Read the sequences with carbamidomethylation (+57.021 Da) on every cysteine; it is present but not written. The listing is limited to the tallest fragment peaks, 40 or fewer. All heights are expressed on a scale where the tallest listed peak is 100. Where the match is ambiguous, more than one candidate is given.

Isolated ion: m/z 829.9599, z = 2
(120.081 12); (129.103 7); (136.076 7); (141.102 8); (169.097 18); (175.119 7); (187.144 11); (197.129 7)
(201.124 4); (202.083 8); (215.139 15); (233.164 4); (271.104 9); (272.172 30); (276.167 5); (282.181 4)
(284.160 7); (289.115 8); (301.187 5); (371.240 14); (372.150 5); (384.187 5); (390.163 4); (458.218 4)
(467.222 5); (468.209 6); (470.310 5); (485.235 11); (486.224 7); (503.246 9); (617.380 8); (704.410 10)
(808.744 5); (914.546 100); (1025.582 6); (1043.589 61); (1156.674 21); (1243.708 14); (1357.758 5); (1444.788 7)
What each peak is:
175.119 y1 +R
272.172 y2 +P
371.240 y3 +V
470.310 y4 +V
617.380 y5 +F
704.410 y6 +S
914.546 y8 +PL
1043.589 y9 +E
1156.674 y10 +I
1243.708 y11 +S
1357.758 y12 +N
1444.788 y13 +S
215.139 b2 +LT
503.246 b5 +SNS
1025.582 y9-H2O
197.129 b2-H2O
284.160 b3-H2O
485.235 b5-H2O
486.224 b5-NH3
187.144 a2
201.124 int. SI
202.083 int. SN
271.104 int. SNS-H2O
289.115 int. SNS
390.163 int. TSNS
120.081 imm. F
Proposed sequence: LTSNSIEPLSFVVPR
Conf.: 99%
Formula: C75H123N19O23; Mass error: +0.8 ppm; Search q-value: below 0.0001; Organism: Ectocarpus siliculosus; Observed mass: 1657.905 Da

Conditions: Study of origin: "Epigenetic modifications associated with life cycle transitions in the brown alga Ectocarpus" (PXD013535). Species sampled: Ectocarpus siliculosus. The sample: strain: Ec32; material: histones from isolated nuclei; extract: acid-extracted histones, SDS-PAGE gel band, protease digest. The digesting enzyme was trypsin. Instrument: Q Exactive HF-X (fragmentation by HCD).